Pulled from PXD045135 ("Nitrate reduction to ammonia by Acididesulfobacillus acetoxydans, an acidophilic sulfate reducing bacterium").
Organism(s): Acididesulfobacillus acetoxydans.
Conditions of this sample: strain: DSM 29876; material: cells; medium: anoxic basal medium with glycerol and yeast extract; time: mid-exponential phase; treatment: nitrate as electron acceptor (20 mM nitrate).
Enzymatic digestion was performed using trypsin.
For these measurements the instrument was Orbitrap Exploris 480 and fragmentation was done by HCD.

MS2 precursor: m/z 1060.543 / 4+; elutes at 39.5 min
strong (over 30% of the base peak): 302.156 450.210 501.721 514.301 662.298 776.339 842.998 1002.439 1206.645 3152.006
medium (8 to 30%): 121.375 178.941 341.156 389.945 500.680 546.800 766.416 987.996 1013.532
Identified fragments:
  450.210 y4
  662.298 y6
  776.339 y7
  1002.439 y9
  501.721 y9++
  302.156 b3
  514.301 b5
Putative peptide: VMAVLKPLKVVLDNYPEDKVEWLEAENNPENPDMGSR (prob. 60%)